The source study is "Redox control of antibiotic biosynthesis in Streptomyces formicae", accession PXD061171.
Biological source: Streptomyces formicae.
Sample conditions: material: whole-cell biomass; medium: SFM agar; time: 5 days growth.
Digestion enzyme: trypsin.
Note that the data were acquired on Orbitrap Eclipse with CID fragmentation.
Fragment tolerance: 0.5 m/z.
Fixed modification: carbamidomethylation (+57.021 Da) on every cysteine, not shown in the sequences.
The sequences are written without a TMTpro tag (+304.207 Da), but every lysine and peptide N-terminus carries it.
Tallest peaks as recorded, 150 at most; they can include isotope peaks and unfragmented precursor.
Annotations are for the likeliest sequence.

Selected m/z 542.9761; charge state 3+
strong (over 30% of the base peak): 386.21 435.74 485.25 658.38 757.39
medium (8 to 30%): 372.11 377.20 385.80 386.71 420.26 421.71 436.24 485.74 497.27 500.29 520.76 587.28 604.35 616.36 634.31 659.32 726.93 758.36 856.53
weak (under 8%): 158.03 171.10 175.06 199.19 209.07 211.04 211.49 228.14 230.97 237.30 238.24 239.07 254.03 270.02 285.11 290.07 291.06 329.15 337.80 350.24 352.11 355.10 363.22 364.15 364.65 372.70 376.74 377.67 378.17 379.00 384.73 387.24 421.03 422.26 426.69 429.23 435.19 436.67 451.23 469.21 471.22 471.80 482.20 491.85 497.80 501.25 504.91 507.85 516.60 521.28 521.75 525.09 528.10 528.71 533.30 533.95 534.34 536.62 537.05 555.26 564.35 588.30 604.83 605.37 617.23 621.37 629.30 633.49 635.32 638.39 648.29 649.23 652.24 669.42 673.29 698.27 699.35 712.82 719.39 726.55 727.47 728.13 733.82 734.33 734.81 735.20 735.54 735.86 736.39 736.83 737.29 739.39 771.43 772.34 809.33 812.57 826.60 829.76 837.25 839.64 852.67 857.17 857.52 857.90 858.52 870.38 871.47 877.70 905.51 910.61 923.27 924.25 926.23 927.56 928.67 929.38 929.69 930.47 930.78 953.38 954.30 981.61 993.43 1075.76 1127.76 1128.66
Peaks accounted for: b5(2+) = 435.74 | y7 = 757.39 | y6 = 658.38 | b6(2+) = 485.25 | b7(2+) = 520.76 | y11(2+) = 604.35 | b3 = 634.31 | y5 = 587.28 | y8 = 856.53 | y7 iso1 = 758.36 | b4(2+) = 386.71 | b1 = 420.26 | y4 = 500.29 | b11(2+) = 726.93 | y9(2+) = 497.27 | b3-H2O = 616.36 | y6 iso1 = 659.32 | b4 = 771.43 | b8(2+) = 564.35 | y4-H2O = 482.20 | b3 iso1 = 635.32 | y5 iso1 = 588.30 | b2 = 533.30 | y4 iso1 = 501.25 | b4 iso1 = 772.34 | y1 = 175.06 | b3-H2O iso1 = 617.23
Likeliest peptide: DITHVVASPLDR - 0.99
Formula: C65[13C]7H120N18[15N]2O22; Calculated monoisotopic mass: 1625.9062 Da; Precursor error: +0.2 ppm; Share of listed intensity explained: 60%; Bonds covered: 9 of 11; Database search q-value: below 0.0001; From protein: Histidine phosphatase family protein (KY5_4587, A0A291QDS7); Location: 56-67; Organism: Streptomyces formicae; Observed mass: 1625.906 Da